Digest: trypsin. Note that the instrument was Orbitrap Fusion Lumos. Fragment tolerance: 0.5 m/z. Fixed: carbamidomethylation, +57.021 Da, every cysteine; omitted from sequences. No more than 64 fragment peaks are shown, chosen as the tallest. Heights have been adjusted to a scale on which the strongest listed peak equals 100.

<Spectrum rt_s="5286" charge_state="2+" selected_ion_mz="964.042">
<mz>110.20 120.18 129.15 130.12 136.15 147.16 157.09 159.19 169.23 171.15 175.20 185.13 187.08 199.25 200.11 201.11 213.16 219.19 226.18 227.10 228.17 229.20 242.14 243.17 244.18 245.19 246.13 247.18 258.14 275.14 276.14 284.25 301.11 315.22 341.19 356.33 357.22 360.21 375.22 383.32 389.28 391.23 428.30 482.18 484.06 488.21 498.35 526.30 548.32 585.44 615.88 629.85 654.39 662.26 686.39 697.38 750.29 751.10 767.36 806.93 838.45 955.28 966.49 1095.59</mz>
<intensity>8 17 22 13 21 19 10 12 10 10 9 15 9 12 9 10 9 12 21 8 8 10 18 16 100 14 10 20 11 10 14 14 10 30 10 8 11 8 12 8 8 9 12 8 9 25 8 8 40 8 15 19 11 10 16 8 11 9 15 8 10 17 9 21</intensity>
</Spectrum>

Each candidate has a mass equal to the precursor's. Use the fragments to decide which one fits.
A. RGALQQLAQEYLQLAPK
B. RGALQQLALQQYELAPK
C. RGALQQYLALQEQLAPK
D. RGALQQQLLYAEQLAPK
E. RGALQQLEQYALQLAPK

Final answer: A, RGALQQLAQEYLQLAPK.

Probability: 99%
Assignments: 129.15 is a1 or y1-H2O | 136.15 is immonium Y | 147.16 is y1 | 226.18 is y2-H2O | 244.18 is y2 | 315.22 is y3 | 428.30 is y4 | 498.35 is a5 | 526.30 is b5 | 548.32 is b10²⁺ | 654.39 is b6 | 767.36 is b7 | 806.93 is b14²⁺ | 838.45 is b8 | 955.28 is parent-H2O²⁺ | 966.49 is b9 | 1095.59 is b10